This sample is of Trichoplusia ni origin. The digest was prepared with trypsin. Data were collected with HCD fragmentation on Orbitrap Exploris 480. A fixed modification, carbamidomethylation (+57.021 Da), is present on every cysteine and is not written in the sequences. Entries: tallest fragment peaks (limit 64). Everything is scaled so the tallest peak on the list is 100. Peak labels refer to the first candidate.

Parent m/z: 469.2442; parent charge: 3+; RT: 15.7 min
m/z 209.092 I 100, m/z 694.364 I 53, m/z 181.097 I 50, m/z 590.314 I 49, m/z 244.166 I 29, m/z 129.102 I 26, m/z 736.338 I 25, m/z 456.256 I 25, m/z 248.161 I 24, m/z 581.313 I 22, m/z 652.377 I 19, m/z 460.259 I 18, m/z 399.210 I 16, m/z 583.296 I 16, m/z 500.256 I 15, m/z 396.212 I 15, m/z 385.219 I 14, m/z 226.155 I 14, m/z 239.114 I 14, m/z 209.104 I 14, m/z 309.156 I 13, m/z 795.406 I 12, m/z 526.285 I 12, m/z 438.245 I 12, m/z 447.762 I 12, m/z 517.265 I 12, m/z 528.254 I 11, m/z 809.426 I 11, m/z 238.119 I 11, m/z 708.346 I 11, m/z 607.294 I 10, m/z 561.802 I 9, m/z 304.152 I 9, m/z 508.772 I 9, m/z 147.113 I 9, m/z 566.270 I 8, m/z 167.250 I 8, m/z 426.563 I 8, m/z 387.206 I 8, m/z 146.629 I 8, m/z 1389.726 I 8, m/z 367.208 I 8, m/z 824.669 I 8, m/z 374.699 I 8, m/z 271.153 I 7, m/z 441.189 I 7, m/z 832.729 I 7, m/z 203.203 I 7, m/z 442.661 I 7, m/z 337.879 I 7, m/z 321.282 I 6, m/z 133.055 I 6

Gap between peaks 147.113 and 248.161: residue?
Peak-to-peak difference 101.048; matches threonine (T), residue mass 101.048.

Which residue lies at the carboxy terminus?
That is lysine (K).

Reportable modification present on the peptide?
Modifications to report: none.

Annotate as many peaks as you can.
147.113: y1; 248.161: y2; 385.219: y3; 456.256: y4; 652.377: y6; 526.285: y9(2+); 561.802: y10(2+); 590.314: y11(2+); 129.102: y1-H2O; 367.208: y3-H2O; 438.245: y4-H2O; 460.259: y8-H2O(2+); 581.313: y11-H2O(2+); 209.092: b2-H2O; 607.294: b6-H2O; 304.152: b6-H2O(2+); 736.338: b7-H2O; 209.104: int AH; 239.114: int HT; 271.153: int NR; 399.210: int GANR

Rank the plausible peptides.
EPGANREPVAHTK
Certainty: very strong, 99%